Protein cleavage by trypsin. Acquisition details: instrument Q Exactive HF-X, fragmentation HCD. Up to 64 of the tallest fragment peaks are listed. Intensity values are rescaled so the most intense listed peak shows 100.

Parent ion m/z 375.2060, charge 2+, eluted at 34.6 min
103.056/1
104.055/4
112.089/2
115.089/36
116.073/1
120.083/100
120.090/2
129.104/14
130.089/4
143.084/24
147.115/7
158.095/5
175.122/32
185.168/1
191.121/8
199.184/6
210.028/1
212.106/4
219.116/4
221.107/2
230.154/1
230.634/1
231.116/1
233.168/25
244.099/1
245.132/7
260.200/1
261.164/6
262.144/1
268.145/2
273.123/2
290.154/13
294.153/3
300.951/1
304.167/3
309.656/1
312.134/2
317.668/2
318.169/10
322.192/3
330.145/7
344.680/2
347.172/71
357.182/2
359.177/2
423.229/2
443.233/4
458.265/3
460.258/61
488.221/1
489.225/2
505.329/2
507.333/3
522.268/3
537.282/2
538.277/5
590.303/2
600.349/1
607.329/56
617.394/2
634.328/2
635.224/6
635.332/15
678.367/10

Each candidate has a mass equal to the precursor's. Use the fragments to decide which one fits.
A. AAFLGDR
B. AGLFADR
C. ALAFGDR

A
Match counts for b and y ions: 8 for A, 3 for B and 4 for C.

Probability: 0.99
Ion assignments:
ion	m/z
imm(R-NH3)	112.089
a2+	115.089
imm(F)	120.083
b2+	143.084
y1-NH3+	158.095
y1+	175.122
AF-CO internal	191.121
AF internal	219.116
y4++	230.634
FL-CO internal	233.168
FL internal	261.164
y2-NH3+	273.123
b3+	290.154
y5++	304.167
y3-NH3+	330.145
y3+	347.172
y4-NH3+	443.233
b5+	460.258
y5-NH3+	590.303
y5+	607.329
y6+	678.367